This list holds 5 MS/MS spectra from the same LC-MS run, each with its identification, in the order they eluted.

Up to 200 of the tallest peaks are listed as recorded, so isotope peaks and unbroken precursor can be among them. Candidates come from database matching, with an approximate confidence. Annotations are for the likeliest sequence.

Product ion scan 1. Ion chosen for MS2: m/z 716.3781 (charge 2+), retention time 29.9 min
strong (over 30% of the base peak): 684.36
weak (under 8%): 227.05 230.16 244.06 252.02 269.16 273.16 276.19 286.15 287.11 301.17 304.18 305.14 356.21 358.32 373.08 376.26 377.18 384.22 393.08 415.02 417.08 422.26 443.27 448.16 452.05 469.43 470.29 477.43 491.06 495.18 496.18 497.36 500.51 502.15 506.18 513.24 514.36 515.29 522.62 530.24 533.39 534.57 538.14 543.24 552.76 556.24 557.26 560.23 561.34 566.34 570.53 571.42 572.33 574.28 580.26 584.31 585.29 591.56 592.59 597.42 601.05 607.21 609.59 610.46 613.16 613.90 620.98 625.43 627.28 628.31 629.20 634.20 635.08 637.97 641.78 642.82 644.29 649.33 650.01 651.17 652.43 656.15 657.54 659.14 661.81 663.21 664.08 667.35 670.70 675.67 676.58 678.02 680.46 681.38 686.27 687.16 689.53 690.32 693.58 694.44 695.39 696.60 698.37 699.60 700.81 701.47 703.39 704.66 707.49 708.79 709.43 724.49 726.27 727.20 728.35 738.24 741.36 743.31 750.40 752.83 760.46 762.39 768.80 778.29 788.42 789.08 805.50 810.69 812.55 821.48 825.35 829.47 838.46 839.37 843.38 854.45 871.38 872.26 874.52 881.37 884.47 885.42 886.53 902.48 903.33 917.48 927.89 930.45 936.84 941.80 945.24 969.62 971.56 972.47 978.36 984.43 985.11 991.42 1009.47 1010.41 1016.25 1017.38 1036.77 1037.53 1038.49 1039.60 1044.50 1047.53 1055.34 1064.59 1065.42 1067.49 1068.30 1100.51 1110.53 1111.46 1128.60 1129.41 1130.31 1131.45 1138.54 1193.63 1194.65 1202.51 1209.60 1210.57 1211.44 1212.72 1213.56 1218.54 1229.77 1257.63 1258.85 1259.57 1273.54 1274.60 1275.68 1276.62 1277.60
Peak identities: 304.18 y2 +ER | 902.48 b6 | 1128.60 b8 +PE | 903.33 b6 iso1 | 1129.41 b8 iso1
ID: (tmt)-AM(ox)LQVNPEER
Posterior probability: 0.90
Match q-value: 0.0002
Protein match: Cyclin-G-associated kinase (GAK, O14976)
Neutral mass: 1430.742 Da

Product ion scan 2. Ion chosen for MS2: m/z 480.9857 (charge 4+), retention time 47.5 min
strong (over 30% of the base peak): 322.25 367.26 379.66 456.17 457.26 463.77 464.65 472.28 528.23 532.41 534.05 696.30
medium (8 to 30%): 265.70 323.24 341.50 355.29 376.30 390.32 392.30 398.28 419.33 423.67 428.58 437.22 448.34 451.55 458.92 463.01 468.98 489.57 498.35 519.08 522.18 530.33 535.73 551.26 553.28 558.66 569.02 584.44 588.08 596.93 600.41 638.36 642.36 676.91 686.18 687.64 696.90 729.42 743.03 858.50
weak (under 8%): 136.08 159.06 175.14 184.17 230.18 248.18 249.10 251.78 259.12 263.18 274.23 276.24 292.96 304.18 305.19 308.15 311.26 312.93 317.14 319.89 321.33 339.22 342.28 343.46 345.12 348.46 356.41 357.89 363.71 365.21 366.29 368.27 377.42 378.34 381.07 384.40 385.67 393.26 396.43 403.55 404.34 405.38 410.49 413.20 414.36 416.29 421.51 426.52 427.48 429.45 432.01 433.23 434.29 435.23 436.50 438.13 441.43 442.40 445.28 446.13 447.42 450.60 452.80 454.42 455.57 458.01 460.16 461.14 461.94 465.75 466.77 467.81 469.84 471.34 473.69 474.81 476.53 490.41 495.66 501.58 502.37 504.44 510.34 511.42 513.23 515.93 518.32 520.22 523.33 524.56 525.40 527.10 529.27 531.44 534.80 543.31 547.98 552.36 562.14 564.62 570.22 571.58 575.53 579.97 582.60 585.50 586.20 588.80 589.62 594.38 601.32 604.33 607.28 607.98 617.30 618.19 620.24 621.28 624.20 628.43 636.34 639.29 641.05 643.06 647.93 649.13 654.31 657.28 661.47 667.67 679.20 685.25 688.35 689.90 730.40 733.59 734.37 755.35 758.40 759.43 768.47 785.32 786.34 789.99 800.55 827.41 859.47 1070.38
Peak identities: 322.25 y2 +FR | 437.22 y3 +D | 551.26 y4 +N | 638.36 y5 +S | 785.32 y6 +F | 696.30 y12^2 | 519.08 y13^3 +Y | 367.26 b1 +(tmt)-H | 530.33 b2 +Y | 265.70 b2^2 | 827.41 b5 +PSI | 341.50 b7^3 +HG | 569.02 b8^2 +D | 379.66 b8^3 | 642.36 b9^2 +F | 686.18 b10^2 +S | 743.03 b11^2 +N | 534.05 b12^3 +D | 676.91 b10-H2O^2 | 136.08 imm. Y | 368.27 b1 iso1 | 438.13 y3 iso1 | 531.44 b2 iso1 | 552.36 y4 iso1 | 639.29 y5 iso1 | 786.34 y6 iso1
ID: (tmt)-HYPSIHGDFSNDFR
Posterior probability: 0.99
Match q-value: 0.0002
Protein match: Integrator complex subunit 9 (INTS9, Q9NV88)
Neutral mass: 1919.914 Da

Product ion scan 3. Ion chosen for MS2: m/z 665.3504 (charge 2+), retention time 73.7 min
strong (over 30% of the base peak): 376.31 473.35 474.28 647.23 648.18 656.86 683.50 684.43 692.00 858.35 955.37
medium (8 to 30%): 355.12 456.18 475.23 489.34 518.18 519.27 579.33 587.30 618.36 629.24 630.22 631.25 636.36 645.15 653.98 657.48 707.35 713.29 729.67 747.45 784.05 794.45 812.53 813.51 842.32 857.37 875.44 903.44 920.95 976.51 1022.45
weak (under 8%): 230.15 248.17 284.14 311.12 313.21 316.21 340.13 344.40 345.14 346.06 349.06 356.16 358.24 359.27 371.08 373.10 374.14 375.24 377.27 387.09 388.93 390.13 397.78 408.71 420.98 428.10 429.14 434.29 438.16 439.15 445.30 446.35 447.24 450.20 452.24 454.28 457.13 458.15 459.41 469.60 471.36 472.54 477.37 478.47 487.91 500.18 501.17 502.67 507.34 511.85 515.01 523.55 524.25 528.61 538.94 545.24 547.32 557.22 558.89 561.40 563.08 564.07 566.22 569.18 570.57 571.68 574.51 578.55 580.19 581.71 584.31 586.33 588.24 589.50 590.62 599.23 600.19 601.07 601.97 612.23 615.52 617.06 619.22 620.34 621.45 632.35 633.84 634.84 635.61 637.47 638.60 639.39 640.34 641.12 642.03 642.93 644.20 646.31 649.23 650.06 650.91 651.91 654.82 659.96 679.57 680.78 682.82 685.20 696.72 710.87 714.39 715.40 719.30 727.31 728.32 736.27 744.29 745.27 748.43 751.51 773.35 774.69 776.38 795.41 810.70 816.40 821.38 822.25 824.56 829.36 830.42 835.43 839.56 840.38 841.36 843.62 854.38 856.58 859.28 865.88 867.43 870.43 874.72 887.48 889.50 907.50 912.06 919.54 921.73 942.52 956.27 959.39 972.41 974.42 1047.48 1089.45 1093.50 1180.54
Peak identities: 376.31 y1 +K(tmt) | 473.35 y2 +P | 683.50 y4 +PL | 812.53 y5 +E | 518.18 b4 | 647.23 b5 +E | 744.29 b6 +P | 857.37 b7 +L | 794.45 y5-H2O | 501.17 b4-NH3 | 629.24 b5-H2O | 630.22 b5-NH3 | 727.31 b6-NH3 | 840.38 b7-NH3 | 377.27 y1 iso1 | 795.41 y5-H2O iso1
ID: (ac)-MTNEEPLPK(tmt)
Posterior probability: 0.98
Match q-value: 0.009
Protein match: Pre-mRNA-splicing regulator WTAP (WTAP, Q15007)
Neutral mass: 1328.686 Da

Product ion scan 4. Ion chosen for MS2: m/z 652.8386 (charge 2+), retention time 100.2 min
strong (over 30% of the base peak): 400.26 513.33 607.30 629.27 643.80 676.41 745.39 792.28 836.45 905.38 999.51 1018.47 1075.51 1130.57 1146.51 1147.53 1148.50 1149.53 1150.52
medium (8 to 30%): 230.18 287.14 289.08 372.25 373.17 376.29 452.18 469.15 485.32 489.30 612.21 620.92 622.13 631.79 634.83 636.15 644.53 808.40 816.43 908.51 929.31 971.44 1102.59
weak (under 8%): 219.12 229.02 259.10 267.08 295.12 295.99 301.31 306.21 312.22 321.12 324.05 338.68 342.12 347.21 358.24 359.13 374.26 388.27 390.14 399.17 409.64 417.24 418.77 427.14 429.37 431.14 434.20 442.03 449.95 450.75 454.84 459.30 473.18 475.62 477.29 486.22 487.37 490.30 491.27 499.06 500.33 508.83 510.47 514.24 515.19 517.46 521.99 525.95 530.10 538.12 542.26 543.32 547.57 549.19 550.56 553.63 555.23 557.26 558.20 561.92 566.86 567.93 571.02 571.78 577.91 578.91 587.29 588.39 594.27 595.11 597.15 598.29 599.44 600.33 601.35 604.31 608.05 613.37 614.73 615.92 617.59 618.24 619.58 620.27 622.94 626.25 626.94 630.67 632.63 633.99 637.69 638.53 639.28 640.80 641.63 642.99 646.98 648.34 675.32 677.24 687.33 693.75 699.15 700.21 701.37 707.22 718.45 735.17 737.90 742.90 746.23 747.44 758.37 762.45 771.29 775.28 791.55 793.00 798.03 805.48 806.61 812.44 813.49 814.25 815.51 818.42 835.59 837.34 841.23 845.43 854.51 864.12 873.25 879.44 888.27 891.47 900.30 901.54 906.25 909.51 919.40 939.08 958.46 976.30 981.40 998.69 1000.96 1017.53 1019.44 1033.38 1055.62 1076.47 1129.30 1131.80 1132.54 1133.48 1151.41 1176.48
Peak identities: 306.21 y2 +MR | 469.15 y3 +Y | 629.27 y4 +C(cam) | 792.28 y5 +Y | 905.38 y6 +L | 1018.47 y7 +I | 287.14 b1 +(tmt)-G | 400.26 b2 +I | 513.33 b3 +L | 676.41 b4 +Y | 836.45 b5 +C(cam) | 999.51 b6 +Y | 1130.57 b7 +M | 289.08 y2-NH3 | 452.18 y3-NH3 | 612.21 y4-NH3 | 775.28 y5-NH3 | 818.42 b5-H2O | 372.25 a2 | 485.32 a3 | 808.40 a5 | 1102.59 a7 | 643.80 p-H2O^2 | 514.24 b3 iso1 | 613.37 y4-NH3 iso1 | 677.24 b4 iso1 | 837.34 b5 iso1 | 906.25 y6 iso1 | 1019.44 y7 iso1
ID: (tmt)-GILYC(cam)YMR
Posterior probability: 0.99
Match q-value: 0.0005
Protein match: Phosphorylase b kinase regulatory subunit beta (PHKB, Q93100)
Neutral mass: 1303.663 Da

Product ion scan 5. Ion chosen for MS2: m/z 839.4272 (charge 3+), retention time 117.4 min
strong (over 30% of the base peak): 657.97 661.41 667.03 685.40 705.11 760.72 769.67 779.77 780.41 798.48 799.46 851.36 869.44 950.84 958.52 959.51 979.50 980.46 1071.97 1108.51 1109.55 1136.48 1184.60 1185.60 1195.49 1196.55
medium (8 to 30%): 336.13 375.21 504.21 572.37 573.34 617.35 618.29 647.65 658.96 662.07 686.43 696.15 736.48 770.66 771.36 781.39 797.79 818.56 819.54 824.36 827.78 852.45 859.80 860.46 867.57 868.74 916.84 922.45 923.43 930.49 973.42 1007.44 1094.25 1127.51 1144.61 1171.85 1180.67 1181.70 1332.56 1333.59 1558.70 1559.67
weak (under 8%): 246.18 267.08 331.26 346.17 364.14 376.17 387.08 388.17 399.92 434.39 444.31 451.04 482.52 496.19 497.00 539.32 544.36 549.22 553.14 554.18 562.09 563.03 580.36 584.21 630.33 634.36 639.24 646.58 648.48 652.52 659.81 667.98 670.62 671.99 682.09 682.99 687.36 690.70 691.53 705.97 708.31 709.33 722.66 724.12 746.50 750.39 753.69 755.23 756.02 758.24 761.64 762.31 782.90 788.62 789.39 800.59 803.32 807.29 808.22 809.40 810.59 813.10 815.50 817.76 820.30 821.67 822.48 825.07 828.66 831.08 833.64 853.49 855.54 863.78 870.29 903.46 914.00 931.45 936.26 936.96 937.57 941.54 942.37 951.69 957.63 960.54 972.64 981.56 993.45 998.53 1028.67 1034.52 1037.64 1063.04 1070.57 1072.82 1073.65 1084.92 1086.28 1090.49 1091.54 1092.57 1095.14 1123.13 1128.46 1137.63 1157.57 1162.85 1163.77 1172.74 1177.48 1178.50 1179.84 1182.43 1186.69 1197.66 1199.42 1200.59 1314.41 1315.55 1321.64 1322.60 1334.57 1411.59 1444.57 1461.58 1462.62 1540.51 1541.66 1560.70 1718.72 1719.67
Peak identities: 246.18 y2 +AR | 375.21 y3 +E | 504.21 y4 +E | 617.35 y5 +L | 780.41 y6 +Y | 851.36 y7 +A | 922.45 y8 +A | 979.50 y9 +G | 1108.51 y10 +E | 1195.49 y11 +S | 1332.56 y12 +H | 667.03 y12^2 | 1461.58 y13 +E | 1558.70 y14 +P | 779.77 y14^2 | 1718.72 y15 +C(cam) | 859.80 y15^2 | 916.84 y16^2 +L | 973.42 y17^2 +L | 331.26 b1 +(tmt)-T | 444.31 b2 +L | 572.37 b3 +Q | 685.40 b4 +L | 798.48 b5 +L | 958.52 b6 +C(cam) | 1184.60 b8 +PE | 1321.64 b9 +H | 661.41 b9^2 | 705.11 b10^2 +S | 769.67 b11^2 +E | 797.79 b12^2 +G | 869.44 b14^2 +AA | 950.84 b15^2 +Y | 1007.44 b16^2 +L | 1071.97 b17^2 +E | 1136.48 b18^2 +E | 1171.85 b19^2 +A | 762.31 y6-H2O | 824.36 b13-H2O^2 | 544.36 a3 | 930.49 a6 | 1127.51 b18-NH3^2 or b18-H2O^2 | 376.17 y3 iso1 | 573.34 b3 iso1 | 686.43 b4 iso1 | 781.39 y6 iso1 | 799.46 b5 iso1 | 852.45 y7 iso1 | 923.43 y8 iso1 | 959.51 b6 iso1 | 980.46 y9 iso1 | 1109.55 y10 iso1 | 1333.59 y12 iso1
ID: (tmt)-TLQLLC(cam)PEHSEGAAYLEEAR
Posterior probability: 0.99
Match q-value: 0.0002
Protein match: Histone-lysine N-methyltransferase 2D (KMT2D, O14686)
Neutral mass: 2515.260 Da

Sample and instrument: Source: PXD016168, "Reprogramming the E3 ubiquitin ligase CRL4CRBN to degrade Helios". The sample originates from Homo sapiens. Proteolytic enzyme: trypsin. Fragmentation by CID; spectra measured on Orbitrap Fusion Lumos. Fragment masses are of low resolution, good to about 0.5 m/z.